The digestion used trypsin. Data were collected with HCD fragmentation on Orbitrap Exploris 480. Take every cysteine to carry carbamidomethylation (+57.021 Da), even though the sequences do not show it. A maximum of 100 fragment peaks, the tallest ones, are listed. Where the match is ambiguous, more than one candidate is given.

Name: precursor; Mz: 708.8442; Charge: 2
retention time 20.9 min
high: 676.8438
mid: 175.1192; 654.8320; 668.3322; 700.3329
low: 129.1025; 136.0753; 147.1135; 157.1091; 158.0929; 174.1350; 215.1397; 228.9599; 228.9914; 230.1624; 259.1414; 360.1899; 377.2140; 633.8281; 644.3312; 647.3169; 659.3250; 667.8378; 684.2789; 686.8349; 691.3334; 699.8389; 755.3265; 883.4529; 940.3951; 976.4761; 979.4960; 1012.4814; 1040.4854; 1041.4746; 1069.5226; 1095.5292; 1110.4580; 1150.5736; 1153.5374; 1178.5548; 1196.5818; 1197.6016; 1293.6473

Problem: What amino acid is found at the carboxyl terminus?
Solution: Arginine, R.

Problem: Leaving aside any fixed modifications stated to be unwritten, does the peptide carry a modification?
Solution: Yes, it has oxidation on M3.

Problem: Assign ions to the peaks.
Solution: 136.0753 (immonium Y), 157.1091 (y1-H2O), 158.0929 (y1-NH3), 175.1192 (y1), 230.1624 (a2), 259.1414 (y2-NH3), 360.1899 (y3-NH3), 377.2140 (y3), 647.3169 (b5), 676.8438 (parent-CH4SO^2), 699.8389 (parent-H2O^2), 700.3329 (parent-NH3^2), 883.4529 (y7), 976.4761 (b8-CH4SO), 1095.5292 (y9-CH4SO), 1196.5818 (y10-CH4SO)

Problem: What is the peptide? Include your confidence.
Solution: RTM(ox)ELYTETTR - 99%

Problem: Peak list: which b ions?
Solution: b5.

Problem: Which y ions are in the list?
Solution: y1, y3 and y7.

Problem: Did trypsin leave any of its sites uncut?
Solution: missed=1; after R1.